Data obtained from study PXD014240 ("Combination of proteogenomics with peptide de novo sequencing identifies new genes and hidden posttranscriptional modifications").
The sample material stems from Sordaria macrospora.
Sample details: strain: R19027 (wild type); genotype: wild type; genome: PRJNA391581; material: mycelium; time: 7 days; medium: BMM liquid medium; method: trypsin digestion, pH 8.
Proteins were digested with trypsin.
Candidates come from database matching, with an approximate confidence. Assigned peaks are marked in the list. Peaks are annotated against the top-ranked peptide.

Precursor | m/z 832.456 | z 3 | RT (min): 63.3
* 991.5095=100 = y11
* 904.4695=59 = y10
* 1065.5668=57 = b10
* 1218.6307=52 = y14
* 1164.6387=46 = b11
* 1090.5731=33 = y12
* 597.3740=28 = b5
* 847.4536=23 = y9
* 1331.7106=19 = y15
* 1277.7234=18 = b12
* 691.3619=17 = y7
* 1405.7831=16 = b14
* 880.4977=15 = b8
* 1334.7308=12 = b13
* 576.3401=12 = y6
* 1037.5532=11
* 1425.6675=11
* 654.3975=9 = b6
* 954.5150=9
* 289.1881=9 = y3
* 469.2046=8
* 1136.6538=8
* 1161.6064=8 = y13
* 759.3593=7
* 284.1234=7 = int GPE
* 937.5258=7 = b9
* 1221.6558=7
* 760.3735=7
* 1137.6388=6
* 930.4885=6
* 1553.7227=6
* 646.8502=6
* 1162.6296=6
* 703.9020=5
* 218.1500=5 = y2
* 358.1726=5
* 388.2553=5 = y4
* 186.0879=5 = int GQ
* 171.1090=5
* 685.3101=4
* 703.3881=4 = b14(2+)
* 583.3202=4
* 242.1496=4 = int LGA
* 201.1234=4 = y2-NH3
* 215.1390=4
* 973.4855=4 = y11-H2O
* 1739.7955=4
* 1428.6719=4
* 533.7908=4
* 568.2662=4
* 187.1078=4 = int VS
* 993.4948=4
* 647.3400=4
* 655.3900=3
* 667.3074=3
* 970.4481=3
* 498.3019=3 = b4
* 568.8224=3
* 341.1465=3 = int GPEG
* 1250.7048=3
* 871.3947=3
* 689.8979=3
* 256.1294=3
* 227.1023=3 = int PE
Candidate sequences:
1. IRDLVGPEGQVLGAVSGGVDSTVAAK (very strong)
PTMs: none; Formula: C107H183N31O37; Calculated monoisotopic mass: 2494.3391 Da; Protein match: GMP synthase [glutamine-hydrolyzing] (SMACR_09163, A0A8S8ZY63); Location: 225-250; Protein's organism: Sordaria macrospora; Order not shown by the fragments: I1-L4, P7-E8, G18-V19, S21-T22, A25-K26